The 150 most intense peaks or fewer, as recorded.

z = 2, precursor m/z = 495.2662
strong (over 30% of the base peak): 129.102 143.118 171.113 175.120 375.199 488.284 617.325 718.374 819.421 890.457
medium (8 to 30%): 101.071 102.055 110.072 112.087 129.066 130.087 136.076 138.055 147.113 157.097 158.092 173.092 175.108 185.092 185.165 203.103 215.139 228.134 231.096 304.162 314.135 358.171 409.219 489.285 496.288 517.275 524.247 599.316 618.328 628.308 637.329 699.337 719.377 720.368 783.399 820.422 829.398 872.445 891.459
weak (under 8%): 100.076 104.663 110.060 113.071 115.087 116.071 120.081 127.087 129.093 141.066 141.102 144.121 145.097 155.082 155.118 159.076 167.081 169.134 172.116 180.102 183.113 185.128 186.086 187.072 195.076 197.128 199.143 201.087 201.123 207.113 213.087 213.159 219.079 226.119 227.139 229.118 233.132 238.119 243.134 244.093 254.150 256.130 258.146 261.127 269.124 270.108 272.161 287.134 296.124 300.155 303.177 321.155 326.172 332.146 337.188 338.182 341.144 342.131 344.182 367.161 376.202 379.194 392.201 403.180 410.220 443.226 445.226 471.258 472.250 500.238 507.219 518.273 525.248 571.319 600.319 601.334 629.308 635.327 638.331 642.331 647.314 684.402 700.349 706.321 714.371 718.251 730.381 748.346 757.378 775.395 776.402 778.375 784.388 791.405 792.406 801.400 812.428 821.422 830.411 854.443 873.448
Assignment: VATTELAER (confidence 99%)
Formula: C41H72N12O16; Monoisotopic mass: 988.5189 Da; Backbone bonds with an ion: 8 of 8; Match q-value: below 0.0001; Protein match: aconitate hydratase (acnD, A0ABR4RIT8); Location: 372-380; Taxon: Bordetella bronchiseptica; Observed mass: 988.518 Da
Fragment assignments: 143.118 a2, 819.421 y7, 175.120 y1, 171.113 b2, 488.284 y4, 718.374 y6, 617.325 y5, 890.457 y8, 375.199 y3, 820.422 y7 isotope, 185.092 TT-H2O internal, 891.459 y8 isotope, 203.103 TT internal, 719.377 y6 isotope, 158.092 y1-NH3, 618.328 y5 isotope, 872.445 y8-H2O, 231.096 TE internal, 489.285 y4 isotope, 314.135 TTE-H2O internal, 304.162 y2, 173.092 AT internal, 102.055 E immonium, 215.139 EL-CO internal, 175.108 TT-CO internal, 112.087 R-NH3 immonium, 358.171 y3-NH3, 599.316 y5-H2O, 213.087 TE-H2O internal, 287.134 y2-NH3, 201.087 AE internal, 821.422 y7 2nd isotope, 172.116 b2 isotope, 376.202 y3 isotope, 254.150 b3-H2O, 144.121 a2 isotope, 155.082 AT-H2O internal, 185.128 LA internal, 272.161 b3, 471.258 y4-NH3, 344.182 TEL internal, 332.146 TTE internal, 873.448 y8-H2O isotope, 600.319 y5-H2O isotope, 403.180 ATTE internal, 243.134 EL internal, 326.172 TEL-H2O internal, 145.097 AT-CO internal, 445.226 TTEL internal
Probably mixed in: KAGADGQAM[Oxidation]IDAYR/3 at m/z 494.90, with 338.182 y2, 409.219 y3, 443.226 b5, 524.247 y4, 628.308 b7, 637.329 y5, 699.337 b8

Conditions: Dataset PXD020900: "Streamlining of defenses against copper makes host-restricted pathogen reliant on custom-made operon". The sample was sourced from Bordetella bronchiseptica. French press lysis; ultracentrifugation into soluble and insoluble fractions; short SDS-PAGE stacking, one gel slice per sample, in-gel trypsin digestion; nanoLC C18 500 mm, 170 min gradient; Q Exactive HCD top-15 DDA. The sample: material: cells; medium: Stainer-Scholte medium. Digestion enzyme: trypsin. Spectra from Q Exactive.